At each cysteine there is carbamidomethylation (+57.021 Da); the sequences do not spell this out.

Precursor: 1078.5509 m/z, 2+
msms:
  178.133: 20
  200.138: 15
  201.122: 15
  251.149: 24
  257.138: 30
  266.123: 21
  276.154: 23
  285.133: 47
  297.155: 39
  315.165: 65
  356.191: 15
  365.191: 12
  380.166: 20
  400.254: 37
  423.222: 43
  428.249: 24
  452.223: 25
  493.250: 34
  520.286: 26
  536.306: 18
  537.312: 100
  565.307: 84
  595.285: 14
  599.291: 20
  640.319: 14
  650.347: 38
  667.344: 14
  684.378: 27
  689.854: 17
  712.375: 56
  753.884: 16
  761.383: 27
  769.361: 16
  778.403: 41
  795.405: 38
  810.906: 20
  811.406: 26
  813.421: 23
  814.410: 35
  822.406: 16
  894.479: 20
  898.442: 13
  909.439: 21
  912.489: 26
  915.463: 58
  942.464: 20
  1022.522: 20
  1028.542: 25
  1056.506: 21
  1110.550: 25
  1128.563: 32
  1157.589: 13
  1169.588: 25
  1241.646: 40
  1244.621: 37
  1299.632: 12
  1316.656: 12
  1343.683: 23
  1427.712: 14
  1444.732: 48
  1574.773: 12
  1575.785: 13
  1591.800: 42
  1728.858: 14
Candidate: ISNLHFTVSEIHQNLFEK [high, 99%]
Mods: none | Chemical formula: C98H150N26O29 | Precursor mass error: -8.8 ppm | Share of listed intensity explained: 82% | Bonds covered: 15 of 17 | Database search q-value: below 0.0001 | Precursor neutral mass: 2155.087 Da | Residues the ladder does not order: I1-S2, E17-K18
Assignments:
276.154	y2+
423.222	y3+
536.306	y4+
650.347	y5+
778.403	y6+
915.463	y7+
1028.542	y8+
1157.589	y9+
1244.621	y10+
1343.683	y11+
1444.732	y12+
1591.800	y13+
1728.858	y14+
201.122	b2+
315.165	b3+
428.249	b4+
565.307	b5+
712.375	b6+
813.421	b7+
912.489	b8+
1128.563	b10+
1241.646	b11+
689.854	b12++
753.884	b13++
810.906	b14++
761.383	y6-NH3+
898.442	y7-NH3+
1427.712	y12-NH3+
1574.773	y13-NH3+
297.155	b3-H2O+
795.405	b7-H2O+
894.479	b8-H2O+
1110.550	b10-H2O+
400.254	a4+
537.312	a5+
684.378	a6+
251.149	int. LH
257.138	int. HF-CO
266.123	int. HQ
285.133	int. HF
356.191	int. QNL
365.191	int. NLH
380.166	int. HQN
452.223	int. SNLH
493.250	int. IHQN
811.406	b14++ iso1
1575.785	y13-NH3+ iso1

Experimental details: The sample was sourced from Flavobacterium johnsoniae UW101. Experimental condition: strain: UW101; material: soluble fraction; extract: SDS-PAGE gel bands, trypsin digest. The peptides come from proteins digested with trypsin. The mass spectrometer used for acquisition was Orbitrap Fusion Lumos.